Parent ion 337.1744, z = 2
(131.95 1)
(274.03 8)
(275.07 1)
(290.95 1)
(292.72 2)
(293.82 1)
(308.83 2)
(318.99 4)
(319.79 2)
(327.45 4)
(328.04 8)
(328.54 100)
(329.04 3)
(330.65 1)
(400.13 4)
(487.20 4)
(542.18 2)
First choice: MAAAGPR
Certainty: 80%
Next best: other (20%)
Peaks accounted for:
274.03  b3
328.54  p-H2O 2+
400.13  y4
542.18  y6

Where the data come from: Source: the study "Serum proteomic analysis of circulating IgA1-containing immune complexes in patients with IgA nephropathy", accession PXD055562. The sample was sourced from Homo sapiens. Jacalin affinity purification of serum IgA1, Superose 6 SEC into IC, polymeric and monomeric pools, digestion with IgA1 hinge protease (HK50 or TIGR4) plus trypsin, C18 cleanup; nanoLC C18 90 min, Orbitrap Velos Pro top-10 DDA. Sample details: material: blood serum; extract: polymeric IgA1 fraction. Proteins were cut into peptides with trypsin. For these measurements the instrument was LTQ Orbitrap Velos. Fragment tolerance: 0.5 m/z.